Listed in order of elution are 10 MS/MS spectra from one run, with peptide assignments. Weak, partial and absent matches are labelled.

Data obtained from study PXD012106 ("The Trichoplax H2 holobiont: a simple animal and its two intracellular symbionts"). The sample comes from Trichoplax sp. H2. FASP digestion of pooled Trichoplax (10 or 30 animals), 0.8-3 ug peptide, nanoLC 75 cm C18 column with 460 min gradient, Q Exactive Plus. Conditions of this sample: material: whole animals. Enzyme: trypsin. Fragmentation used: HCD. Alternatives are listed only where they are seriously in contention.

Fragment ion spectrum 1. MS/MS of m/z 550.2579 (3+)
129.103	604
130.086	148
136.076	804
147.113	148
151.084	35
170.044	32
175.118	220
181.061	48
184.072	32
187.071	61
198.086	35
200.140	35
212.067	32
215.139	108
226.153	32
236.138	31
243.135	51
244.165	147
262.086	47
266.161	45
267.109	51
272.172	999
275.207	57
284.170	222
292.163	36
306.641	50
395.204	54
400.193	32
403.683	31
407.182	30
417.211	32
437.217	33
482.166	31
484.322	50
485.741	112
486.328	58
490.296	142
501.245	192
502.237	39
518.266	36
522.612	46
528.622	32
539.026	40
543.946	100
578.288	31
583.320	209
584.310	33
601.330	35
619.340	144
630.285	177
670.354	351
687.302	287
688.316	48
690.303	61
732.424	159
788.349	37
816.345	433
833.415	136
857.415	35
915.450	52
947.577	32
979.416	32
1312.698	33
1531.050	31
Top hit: no confident match

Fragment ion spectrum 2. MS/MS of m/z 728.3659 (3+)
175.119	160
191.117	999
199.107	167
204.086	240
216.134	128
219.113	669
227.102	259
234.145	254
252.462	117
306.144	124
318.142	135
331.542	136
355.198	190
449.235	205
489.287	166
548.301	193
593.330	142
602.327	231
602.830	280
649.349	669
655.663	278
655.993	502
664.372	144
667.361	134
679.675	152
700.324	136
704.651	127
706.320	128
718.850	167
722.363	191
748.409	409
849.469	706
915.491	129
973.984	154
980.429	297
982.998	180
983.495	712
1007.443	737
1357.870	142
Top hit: unidentified

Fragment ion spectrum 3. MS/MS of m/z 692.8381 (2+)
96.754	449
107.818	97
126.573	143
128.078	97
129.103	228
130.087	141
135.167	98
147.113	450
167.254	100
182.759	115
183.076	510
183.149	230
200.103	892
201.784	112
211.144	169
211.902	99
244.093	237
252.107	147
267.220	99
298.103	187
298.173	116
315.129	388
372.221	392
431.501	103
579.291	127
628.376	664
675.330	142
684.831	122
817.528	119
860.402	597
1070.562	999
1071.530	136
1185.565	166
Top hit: AGADVFKEFSEGK
P(correct): 45%
Runners-up: none of these (55%)
Fragment annotation:
147.11,y1
1185.57,y10
200.10,b3
315.13,b4
129.10,y1-H2O
130.09,y1-NH3
244.09,internal-GAD

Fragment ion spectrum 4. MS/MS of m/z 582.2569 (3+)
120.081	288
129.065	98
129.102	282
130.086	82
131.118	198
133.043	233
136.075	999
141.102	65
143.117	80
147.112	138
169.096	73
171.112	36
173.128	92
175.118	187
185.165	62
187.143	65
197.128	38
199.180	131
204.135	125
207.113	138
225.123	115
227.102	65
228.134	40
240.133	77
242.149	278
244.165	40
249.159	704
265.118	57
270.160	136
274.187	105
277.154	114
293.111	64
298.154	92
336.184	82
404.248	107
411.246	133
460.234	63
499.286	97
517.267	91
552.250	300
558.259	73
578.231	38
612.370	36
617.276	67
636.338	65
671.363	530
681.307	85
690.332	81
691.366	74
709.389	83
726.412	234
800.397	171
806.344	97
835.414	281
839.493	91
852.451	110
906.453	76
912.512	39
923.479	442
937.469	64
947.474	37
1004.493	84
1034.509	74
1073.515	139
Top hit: no reliable match
Several fragments fit a peptide of similar m/z: KQEILNLAGSTSNEIK, 3+, precursor 582.32. Ions: y1 147.11, b4 499.29, b5 612.37, y6 691.37, b6 726.41, y8 835.41, b7 839.49, y9 906.45

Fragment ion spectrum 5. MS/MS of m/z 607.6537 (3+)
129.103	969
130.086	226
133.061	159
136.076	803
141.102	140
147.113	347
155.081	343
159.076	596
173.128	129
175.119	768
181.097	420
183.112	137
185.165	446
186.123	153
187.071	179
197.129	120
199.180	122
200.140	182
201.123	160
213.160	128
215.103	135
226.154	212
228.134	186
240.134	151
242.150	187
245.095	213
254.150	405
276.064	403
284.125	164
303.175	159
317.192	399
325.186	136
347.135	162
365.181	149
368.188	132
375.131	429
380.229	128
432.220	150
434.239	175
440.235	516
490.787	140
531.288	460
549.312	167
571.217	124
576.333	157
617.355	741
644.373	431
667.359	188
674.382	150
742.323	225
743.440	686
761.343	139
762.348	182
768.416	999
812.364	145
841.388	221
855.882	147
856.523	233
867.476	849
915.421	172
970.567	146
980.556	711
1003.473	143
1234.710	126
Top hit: unknown

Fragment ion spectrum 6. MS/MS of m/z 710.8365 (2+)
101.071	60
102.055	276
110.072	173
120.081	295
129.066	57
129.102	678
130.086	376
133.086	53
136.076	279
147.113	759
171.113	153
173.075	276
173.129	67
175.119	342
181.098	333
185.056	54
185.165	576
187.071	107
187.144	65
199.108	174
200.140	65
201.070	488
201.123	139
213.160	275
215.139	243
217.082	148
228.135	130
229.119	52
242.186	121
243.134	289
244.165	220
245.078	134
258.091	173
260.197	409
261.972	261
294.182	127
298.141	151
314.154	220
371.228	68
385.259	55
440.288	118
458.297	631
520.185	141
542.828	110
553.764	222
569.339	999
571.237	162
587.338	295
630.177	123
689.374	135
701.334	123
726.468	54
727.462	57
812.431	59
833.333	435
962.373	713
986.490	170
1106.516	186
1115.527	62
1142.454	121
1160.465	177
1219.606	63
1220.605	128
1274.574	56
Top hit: no confident match

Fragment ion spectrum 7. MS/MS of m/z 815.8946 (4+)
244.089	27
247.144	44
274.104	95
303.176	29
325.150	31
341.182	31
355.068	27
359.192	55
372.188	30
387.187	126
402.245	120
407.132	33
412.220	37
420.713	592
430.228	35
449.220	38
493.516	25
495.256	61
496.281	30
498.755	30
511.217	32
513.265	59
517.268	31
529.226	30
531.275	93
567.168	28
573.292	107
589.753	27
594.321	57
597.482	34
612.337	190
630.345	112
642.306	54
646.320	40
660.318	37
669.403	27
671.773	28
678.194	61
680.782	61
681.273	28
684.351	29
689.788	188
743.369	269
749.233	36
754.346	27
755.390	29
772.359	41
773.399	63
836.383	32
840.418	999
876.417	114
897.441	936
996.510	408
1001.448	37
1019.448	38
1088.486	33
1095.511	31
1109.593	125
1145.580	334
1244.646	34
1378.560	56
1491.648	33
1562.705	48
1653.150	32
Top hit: unidentified

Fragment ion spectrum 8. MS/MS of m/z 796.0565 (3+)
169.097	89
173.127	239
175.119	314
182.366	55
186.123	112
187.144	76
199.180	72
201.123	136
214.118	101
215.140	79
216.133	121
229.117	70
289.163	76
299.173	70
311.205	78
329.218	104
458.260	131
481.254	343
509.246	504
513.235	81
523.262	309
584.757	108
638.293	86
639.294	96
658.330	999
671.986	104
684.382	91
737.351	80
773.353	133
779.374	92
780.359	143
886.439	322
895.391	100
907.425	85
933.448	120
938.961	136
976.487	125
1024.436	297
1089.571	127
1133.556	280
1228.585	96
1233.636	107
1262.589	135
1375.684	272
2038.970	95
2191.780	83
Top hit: no confident match

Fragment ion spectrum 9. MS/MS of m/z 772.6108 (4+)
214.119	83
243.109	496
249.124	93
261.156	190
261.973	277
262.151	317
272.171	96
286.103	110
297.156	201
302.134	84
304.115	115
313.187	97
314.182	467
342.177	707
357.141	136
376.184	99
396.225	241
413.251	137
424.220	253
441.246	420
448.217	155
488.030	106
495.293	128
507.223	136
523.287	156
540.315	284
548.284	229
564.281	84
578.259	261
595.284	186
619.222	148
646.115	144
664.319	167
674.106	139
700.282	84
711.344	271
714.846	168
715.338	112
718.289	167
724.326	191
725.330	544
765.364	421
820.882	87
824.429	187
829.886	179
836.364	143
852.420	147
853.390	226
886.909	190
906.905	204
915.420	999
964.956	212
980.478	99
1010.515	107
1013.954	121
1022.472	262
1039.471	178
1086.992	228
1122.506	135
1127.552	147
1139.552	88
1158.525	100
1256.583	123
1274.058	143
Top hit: none found

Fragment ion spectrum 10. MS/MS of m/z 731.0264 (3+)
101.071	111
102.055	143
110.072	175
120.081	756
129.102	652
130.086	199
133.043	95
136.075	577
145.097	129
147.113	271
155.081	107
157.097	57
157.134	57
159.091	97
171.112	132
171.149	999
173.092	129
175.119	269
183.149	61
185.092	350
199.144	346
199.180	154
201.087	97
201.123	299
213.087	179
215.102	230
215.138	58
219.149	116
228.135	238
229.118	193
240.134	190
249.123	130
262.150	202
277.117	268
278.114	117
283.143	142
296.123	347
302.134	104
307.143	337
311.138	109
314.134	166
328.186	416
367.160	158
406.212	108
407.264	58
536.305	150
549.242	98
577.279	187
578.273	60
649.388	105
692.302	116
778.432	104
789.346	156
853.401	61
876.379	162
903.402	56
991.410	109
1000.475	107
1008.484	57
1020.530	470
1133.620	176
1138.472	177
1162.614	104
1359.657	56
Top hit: VVEGSEMVHTLTIC[Carbamidomethyl]DIVC[Carbamidomethyl]K isolated at M+1
P(correct): 90%
Backbone bonds with an ion: 6 of 18 | Residues the ladder does not order: G4-L11, T12-I16
Fragment annotation:
147.11,y1
307.14,y2
406.21,y3
1008.48,y8
199.14,b2
328.19,b3
129.10,y1-H2O
130.09,y1-NH3
171.15,a2
102.06,Imm-E
110.07,Imm-H
133.04,Imm-C(cam)
Probable second peptide in the scan: VDLLNQEIEFLK, 2+, precursor 730.90. Ions: b2 215.10, y3 407.26, y4 536.31, y5 649.39, y6 778.43, y8 1020.53, y9 1133.62